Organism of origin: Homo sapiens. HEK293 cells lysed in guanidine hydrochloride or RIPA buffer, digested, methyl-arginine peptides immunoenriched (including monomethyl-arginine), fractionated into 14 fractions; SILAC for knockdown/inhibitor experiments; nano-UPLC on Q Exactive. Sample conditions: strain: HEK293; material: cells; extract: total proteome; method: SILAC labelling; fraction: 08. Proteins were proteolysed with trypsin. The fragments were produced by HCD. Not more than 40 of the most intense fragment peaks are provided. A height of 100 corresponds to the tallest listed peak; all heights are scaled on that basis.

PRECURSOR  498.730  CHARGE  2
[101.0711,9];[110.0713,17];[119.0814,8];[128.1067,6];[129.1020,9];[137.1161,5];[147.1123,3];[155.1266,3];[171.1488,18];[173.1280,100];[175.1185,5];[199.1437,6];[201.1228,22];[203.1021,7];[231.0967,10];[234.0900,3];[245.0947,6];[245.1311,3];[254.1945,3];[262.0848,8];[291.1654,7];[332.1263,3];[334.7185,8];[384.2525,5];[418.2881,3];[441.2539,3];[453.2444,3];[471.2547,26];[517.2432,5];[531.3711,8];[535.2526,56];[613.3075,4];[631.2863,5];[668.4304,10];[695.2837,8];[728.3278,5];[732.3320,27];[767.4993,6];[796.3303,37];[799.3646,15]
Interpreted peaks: 129.1020 is y1-H2O | 147.1123 is y1 | 173.1280 is a2 | 201.1228 is b2 | 234.0900 is int(TC(+57.02)-CO) | 245.0947 is int(PM(+15.99)) | 262.0848 is int(TC(+57.02)) | 291.1654 is y3 | 332.1263 is int(PM(+15.99)S) | 471.2547 is y5-CH4SO | 517.2432 is y5-H2O | 535.2526 is y5 | 631.2863 is y6-CH4SO | 695.2837 is y6 | 732.3320 is y7-CH4SO | 796.3303 is y7
Assignment: TVTC(+57.02)PM(+15.99)SGK
Confidence: 0.90
Chemical formula: C39H69N11O15S2
Calculated monoisotopic mass: 995.4416 Da
Share of listed intensity explained: 65%
Source protein: Nitric oxide synthase-interacting protein (NOSIP, Q9Y314)
Position in protein: 182-190